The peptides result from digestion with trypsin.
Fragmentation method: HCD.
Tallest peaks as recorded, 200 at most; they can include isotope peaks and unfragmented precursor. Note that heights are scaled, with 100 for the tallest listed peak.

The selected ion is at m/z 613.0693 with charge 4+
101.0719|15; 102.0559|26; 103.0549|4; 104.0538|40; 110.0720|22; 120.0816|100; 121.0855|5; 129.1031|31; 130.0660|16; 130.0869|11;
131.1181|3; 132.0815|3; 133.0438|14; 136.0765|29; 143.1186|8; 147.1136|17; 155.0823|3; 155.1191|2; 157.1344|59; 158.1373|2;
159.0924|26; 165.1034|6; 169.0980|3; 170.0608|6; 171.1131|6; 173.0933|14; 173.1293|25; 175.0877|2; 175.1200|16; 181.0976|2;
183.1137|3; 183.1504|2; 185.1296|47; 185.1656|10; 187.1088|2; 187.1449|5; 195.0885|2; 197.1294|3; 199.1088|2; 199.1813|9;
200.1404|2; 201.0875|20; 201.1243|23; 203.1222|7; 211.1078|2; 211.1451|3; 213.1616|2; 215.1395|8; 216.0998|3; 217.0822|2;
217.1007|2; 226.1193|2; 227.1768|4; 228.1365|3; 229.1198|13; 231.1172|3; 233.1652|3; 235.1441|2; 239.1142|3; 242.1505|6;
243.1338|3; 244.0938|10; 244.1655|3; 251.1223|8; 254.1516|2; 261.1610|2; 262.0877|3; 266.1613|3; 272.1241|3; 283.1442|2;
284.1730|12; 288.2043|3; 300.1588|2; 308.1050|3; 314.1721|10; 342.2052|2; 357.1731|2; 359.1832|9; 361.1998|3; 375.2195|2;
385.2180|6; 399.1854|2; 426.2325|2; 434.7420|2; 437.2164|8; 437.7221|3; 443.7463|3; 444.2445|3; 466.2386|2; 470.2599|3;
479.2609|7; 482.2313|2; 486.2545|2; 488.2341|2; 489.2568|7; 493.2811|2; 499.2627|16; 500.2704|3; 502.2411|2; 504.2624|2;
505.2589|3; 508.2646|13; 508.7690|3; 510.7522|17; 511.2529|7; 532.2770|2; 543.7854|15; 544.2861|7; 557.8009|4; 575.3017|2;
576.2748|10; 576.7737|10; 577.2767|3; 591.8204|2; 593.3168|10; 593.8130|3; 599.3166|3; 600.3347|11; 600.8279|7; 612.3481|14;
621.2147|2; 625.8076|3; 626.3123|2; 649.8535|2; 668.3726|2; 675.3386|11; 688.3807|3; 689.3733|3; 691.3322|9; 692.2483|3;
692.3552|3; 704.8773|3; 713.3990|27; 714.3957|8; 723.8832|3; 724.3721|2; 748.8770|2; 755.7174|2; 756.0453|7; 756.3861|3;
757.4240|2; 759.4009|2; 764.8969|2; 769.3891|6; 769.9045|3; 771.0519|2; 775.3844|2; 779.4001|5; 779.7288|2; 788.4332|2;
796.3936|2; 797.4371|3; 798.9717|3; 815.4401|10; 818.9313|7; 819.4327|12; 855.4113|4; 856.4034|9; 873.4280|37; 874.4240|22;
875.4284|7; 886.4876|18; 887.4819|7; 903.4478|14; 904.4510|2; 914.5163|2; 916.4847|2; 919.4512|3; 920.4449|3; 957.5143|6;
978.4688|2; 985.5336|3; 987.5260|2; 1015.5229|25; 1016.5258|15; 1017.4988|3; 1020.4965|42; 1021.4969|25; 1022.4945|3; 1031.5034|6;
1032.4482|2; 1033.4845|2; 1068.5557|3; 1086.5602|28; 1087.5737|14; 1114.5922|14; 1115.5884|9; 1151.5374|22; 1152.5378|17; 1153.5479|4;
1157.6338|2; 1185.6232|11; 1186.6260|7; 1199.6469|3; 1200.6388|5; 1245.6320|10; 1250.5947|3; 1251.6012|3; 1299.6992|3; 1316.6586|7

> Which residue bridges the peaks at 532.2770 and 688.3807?
The peaks are 156.1037 apart, matching arginine (R) with residue mass 156.1011.

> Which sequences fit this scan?
IAEAFRLPTAEVMFC(+57.02)TLNTHK
Assignment confidence: firm

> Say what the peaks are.
147.1136 y1, 284.1730 y2, 385.2180 y3, 499.2627 y4, 713.3990 y6, 873.4280 y7, 437.2164 y7^2, 1020.4965 y8, 510.7522 y8^2, 1151.5374 y9, 576.2748 y9^2, 1250.5947 y10, 625.8076 y10^2, 1068.5557 y18^2, 755.7174 y19^3, 779.4001 y20^3, 185.1296 b2, 314.1721 b3, 532.2770 b5, 688.3807 b6, 1199.6469 b11, 919.4512 b16^2, 129.1031 y1-H2O, 130.0869 y1-NH3, 266.1613 y2-H2O, 855.4113 y7-H2O, 856.4034 y7-NH3, 502.2411 y8-NH3^2, 591.8204 b11-NH3^2, 157.1344 a2, 155.0823 internal TA-H2O, 171.1131 internal PT-CO, 173.0933 internal TA, 181.0976 internal PT-H2O, 183.1504 internal LP-CO, 187.1449 internal TL-CO, 197.1294 internal TL-H2O, 199.1088 internal PT, 200.1404 internal LN-CO, 201.0875 internal AE, 201.1243 internal EV-CO, 203.1222 internal VM-CO, 211.1078 internal EV-H2O, 211.1451 internal LP, 215.1395 internal TL, 216.0998 internal NT, 228.1365 internal LN, 229.1198 internal EV, 231.1172 internal VM, 239.1142 internal TH, 262.0877 internal C(+57.02)T, 272.1241 internal AEA, 300.1588 internal AEV, 308.1050 internal FC(+57.02), 504.2624 internal EAFR, 102.0559 immonium E, 104.0538 immonium M, 110.0720 immonium H, 120.0816 immonium F, 133.0438 immonium C(cam), 121.0855 immonium F+i, 158.1373 a2+i, 437.7221 y7^2+i, 500.2704 y4+i, 511.2529 y8^2+i, 576.7737 y9^2+i, 577.2767 y9^2+2i, 626.3123 y10^2+i, 714.3957 y6+i, 779.7288 y20^3+i, 874.4240 y7+i, 875.4284 y7+2i, 1021.4969 y8+i, 1022.4945 y8+2i, 1152.5378 y9+i, 1153.5479 y9+2i, 1251.6012 y10+i

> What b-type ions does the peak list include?
b2, b3, b5, b6, b11 and b16.

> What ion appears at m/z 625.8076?
Peak m/z 625.8076 -> y10^2: the last 10 residues (VMFCTLNTHK), charge 2+.

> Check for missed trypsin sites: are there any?
1, located after R6.